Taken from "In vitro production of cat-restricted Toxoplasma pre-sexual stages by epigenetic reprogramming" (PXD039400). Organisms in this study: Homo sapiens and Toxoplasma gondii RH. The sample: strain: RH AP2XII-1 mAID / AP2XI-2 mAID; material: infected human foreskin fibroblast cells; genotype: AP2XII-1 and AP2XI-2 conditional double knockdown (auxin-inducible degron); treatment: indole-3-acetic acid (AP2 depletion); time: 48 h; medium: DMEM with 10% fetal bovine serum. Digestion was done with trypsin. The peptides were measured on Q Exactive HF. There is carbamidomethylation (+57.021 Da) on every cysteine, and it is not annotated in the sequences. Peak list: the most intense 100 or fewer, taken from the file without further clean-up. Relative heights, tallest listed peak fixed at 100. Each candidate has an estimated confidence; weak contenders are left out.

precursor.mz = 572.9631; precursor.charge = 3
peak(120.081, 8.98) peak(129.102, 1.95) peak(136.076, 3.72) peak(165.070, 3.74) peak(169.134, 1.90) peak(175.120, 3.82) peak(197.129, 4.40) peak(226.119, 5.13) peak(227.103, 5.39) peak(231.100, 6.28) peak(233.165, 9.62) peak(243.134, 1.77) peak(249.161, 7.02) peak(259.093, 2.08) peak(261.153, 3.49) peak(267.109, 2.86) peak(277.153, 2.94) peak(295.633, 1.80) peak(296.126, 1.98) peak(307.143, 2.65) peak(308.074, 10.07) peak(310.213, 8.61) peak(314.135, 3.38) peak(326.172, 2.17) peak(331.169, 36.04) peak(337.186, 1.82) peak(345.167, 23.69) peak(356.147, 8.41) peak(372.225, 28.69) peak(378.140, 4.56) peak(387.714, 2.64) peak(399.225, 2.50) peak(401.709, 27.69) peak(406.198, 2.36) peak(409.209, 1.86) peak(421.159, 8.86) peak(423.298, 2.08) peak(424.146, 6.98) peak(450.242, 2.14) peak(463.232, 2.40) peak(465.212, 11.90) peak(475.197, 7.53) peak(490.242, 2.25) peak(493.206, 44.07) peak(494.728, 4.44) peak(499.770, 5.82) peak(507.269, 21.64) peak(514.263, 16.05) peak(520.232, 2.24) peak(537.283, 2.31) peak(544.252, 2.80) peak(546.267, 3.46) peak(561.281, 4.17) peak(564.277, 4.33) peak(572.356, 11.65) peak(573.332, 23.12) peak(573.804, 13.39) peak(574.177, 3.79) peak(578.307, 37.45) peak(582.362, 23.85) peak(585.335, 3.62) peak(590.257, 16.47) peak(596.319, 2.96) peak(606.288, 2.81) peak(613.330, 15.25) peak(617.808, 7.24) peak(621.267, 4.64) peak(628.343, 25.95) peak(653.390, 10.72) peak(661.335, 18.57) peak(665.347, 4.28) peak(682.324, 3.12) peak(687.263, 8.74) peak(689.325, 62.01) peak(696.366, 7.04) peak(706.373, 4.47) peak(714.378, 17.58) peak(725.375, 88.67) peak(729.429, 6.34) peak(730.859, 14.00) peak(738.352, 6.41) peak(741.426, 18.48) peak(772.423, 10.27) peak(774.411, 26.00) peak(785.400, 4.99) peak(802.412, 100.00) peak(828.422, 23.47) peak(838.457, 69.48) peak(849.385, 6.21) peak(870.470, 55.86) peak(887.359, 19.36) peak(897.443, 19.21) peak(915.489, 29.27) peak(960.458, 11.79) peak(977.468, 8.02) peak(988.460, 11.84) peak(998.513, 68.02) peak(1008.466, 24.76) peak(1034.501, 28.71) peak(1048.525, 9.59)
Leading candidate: DRLEVTNCFPLPQK
ID confidence: good, 90%
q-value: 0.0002 | Measured neutral mass: 1715.867 Da
Annotated peaks: y3 (372.225), y5 (582.362), b7 (828.422), b6 (714.378), b4 (514.263), b5 (613.330), b8 (988.460), a8 (960.458), immonium F (120.081), b6-H2O (696.366), y6 (729.429), b8^2 (494.728), a5 (585.335), b7-NH3^2 (406.198), y1-H2O (129.102)
Another precursor seems to contribute: M[Oxidation]CLFAGFQR/2 at m/z 573.27, with y1 (175.120), b2 (308.074), b3 (421.159), y4 (507.269), y5 (578.307), y6 (725.375), y7 (838.457)